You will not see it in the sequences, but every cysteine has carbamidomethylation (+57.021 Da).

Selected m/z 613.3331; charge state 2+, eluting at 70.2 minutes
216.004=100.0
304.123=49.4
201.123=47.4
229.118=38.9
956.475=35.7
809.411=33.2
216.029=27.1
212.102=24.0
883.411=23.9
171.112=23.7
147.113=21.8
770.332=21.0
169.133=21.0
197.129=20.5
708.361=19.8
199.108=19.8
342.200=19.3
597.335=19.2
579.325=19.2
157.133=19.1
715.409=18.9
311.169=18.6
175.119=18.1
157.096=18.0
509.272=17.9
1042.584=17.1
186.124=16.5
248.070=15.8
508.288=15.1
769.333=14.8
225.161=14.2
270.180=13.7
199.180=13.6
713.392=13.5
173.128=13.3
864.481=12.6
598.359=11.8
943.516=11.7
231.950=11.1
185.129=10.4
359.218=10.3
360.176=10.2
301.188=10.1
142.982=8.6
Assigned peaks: 157.096 b2, 175.119 y1, 270.180 b3, 508.288 y4, 579.325 y5, 708.361 y6, 809.411 y7, 956.475 y8
Best hit: GVIFTEAFVSR (secure)
Share of listed intensity explained: 18%; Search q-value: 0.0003; Source protein: E3 UFM1-protein ligase 1 (UFL1, A1A4I9); Location: 175-185; Protein's organism: Bos taurus

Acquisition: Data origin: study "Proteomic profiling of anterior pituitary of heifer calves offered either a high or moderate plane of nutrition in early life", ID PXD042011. The sample was prepared from Bos taurus. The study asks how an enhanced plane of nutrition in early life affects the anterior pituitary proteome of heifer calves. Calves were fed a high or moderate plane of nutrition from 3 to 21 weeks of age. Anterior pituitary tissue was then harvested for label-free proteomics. Conditions of this sample: material: anterior pituitary; time: 21 weeks of age. The peptides come from proteins digested with trypsin. Recorded with HCD fragmentation (instrument: Q Exactive HF).